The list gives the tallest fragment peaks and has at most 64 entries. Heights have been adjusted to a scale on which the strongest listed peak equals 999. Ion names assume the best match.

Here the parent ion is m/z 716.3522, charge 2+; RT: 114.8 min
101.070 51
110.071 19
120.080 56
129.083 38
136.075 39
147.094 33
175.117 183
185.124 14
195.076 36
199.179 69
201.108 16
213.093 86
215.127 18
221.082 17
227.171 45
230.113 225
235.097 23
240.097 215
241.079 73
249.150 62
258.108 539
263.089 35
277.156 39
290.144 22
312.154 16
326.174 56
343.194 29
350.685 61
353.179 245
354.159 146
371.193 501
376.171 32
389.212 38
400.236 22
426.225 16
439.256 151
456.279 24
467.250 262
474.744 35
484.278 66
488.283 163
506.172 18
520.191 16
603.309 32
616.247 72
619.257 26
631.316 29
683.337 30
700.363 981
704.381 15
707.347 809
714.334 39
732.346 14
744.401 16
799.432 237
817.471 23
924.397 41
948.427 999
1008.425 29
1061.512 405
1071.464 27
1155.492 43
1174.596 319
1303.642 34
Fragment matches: 175.12 = y1 +R | 290.14 = y2 +D | 389.21 = y3 +V | 488.28 = y4 +V | 603.31 = y5 +D | 700.36 = y6 +P | 350.69 = y6^2+ | 799.43 = y7 +V | 948.43 = y8 +C[Methylthio] | 1061.51 = y9 +I | 1174.60 = y10 +L | 1303.64 = y11 +E | 258.11 = b2 +QE | 371.19 = b3 +L | 484.28 = b4 +I | 732.35 = b6 +C[Methylthio]V | 683.34 = y6-NH3 | 240.10 = b2-H2O | 241.08 = b2-NH3 | 353.18 = b3-H2O | 467.25 = b4-NH3 | 616.25 = b5-NH3 | 714.33 = b6-H2O | 101.07 = a1 | 230.11 = a2 | 343.19 = a3 | 456.28 = a4 | 707.35 = parent-H2O^2+ | 263.09 = internal IC[Methylthio] | 312.15 = internal VPD | 376.17 = internal LIC[Methylthio]
Rank 1: QELIC[Methylthio]VPDVVDR - near certain
Modifications: methylthio (MMTS) blocking on C5; Formula: C60H102N16O20S2; Protein: Apyrase-3 (apy-3, G4WZX9); Organism: Heligmosomoides polygyrus; Peptide ends: one end was not made by the enzyme

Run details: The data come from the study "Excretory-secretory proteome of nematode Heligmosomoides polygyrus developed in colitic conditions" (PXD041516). The sample derives from Heligmosomoides polygyrus bakeri. Conditions of this sample: material: excretory-secretory products; time: L4 stage (6 days post infection). The protein sample was treated with trypsin for digestion. For these measurements the instrument was LTQ Orbitrap Elite.